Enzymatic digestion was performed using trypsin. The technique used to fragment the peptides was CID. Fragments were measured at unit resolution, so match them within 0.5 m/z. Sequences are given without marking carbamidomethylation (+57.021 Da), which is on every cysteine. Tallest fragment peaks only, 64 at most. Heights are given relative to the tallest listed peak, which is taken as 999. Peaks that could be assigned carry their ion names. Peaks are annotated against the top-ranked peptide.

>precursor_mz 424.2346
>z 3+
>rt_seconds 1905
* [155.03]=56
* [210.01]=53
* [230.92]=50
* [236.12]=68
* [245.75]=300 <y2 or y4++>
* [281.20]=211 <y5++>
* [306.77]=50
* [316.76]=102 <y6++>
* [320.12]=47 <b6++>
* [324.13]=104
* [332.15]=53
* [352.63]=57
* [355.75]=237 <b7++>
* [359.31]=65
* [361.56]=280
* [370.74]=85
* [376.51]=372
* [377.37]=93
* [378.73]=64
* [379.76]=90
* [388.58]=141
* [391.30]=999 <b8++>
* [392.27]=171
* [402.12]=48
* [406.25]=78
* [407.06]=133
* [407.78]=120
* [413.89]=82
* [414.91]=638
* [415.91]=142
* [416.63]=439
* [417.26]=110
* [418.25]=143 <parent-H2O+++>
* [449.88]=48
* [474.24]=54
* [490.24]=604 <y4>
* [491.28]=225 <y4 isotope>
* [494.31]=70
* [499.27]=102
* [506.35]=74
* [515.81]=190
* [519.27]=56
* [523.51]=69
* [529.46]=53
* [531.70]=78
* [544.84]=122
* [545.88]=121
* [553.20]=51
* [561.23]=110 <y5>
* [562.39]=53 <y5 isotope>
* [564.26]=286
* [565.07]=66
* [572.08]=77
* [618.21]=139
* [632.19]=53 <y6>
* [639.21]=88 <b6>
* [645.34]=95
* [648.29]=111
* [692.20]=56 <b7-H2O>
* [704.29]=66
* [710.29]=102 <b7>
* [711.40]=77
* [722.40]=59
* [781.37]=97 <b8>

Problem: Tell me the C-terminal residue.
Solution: R = arginine.

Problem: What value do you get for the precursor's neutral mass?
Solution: By the relation M = (m/z − 1.00728) × 3, M is 1269.682 Da.

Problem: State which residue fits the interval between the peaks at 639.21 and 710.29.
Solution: Gap 71.08: alanine (A), residue mass 71.04.

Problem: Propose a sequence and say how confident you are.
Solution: KNLDPAAAPFAR
Certainty: 0.99

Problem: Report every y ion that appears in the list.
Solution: y4, y5 and y6.

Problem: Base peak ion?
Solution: m/z 391.30 = b8++; the first 8 residues (KNLDPAAA), charge 2+.